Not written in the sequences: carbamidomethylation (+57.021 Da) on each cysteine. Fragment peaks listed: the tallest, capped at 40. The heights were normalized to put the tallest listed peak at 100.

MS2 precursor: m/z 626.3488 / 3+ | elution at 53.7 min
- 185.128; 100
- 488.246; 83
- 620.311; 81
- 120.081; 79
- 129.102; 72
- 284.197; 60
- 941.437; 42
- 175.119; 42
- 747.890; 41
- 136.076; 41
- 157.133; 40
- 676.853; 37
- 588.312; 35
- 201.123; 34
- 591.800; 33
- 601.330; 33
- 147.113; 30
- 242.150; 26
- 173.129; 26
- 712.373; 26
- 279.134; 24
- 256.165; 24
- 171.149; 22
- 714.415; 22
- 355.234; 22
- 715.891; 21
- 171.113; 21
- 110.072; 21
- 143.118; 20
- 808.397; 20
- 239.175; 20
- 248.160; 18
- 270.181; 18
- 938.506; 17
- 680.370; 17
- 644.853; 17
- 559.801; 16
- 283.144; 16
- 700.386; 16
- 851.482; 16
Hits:
1. LAVVAALGPM[Oxidation]SHLLPSER (99%)
PTMs: oxidation on M10; Molecular formula: C83H141N23O24S; Explained intensity: 65%; Bonds covered: 12 of 17; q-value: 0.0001; Protein match: Maestro heat-like repeat-containing protein family member 1 (Mroh1, E0CZ22); Position in protein: 241-258; Organism: Mus musculus; Observed mass: 1876.025 Da; Order taken from the database: L1-A2, P9-M10, S11-H12, P15-E17
Peak identities: 110.072 [imm H]; 143.118 [AV-CO internal]; 157.133 [a2]; 171.113 [AV internal]; 175.119 [y1]; 185.128 [b2]; 242.150 [VAA internal]; 256.165 [AAL internal]; 270.181 [AVV internal]; 284.197 [b3]; 355.234 [VAAL internal]; 488.246 [y4]; 559.801 [y10-CH4SO^2+]; 588.312 [y11-CH4SO^2+]; 591.800 [y10^2+]; 601.330 [y5]; 620.311 [y11^2+]; 644.853 [y12-CH4SO^2+]; 676.853 [y12^2+]; 680.370 [y13-CH4SO^2+]; 712.373 [y13^2+]; 714.415 [y6]; 715.891 [y14-CH4SO^2+]; 747.890 [y14^2+]; 938.506 [y8]

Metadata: This one is from Mus musculus. Sample conditions: strain: T. gondii ME49 expressing GFP and luciferase; material: bone marrow-derived dendritic cells; treatment: Toxoplasma gondii infection; time: 2 h post-infection. For digestion, trypsin was used. Data were collected with HCD fragmentation on Q Exactive HF.